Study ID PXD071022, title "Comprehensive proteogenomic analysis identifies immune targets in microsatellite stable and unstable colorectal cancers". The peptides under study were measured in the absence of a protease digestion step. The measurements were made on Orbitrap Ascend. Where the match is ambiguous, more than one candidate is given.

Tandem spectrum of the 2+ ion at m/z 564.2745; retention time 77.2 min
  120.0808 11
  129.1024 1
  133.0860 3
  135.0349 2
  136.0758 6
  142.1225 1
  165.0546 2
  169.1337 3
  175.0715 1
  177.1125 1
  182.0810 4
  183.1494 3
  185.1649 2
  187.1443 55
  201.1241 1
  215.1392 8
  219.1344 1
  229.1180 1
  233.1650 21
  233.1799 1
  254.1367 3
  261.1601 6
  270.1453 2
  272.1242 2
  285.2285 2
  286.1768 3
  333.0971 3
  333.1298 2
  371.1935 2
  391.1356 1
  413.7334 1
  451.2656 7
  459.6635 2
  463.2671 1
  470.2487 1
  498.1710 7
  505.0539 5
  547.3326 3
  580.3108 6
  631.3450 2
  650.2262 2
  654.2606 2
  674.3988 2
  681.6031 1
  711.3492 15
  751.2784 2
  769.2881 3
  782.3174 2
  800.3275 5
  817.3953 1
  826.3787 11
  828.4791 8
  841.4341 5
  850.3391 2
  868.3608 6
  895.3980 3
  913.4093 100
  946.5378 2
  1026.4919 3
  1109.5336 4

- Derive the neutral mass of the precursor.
  First m/z − 1.00728, then × 2: 1126.534 Da.

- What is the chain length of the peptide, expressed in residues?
  It has 9 residues.

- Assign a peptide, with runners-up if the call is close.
  TLSDMEYRL
Confidence: 0.99

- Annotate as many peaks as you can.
  136.0758 -> Imm-Y, 187.1443 -> a_2, 201.1241 -> int. LS, 215.1392 -> b_2, 451.2656 -> y_3, 580.3108 -> y_4, 711.3492 -> y_5, 826.3787 -> y_6, 895.3980 -> y_7-H2O, 913.4093 -> y_7, 1026.4919 -> y_8

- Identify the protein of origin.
  Protein POF1B (POF1B, Q8WVV4), residues 411 to 419.

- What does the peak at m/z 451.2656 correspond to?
  For m/z 451.2656, the assignment is y_3: the last 3 residues (YRL), charge 1+.

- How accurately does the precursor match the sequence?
  The calculated value is m/z 564.2737, and the resulting error is +1.4 ppm.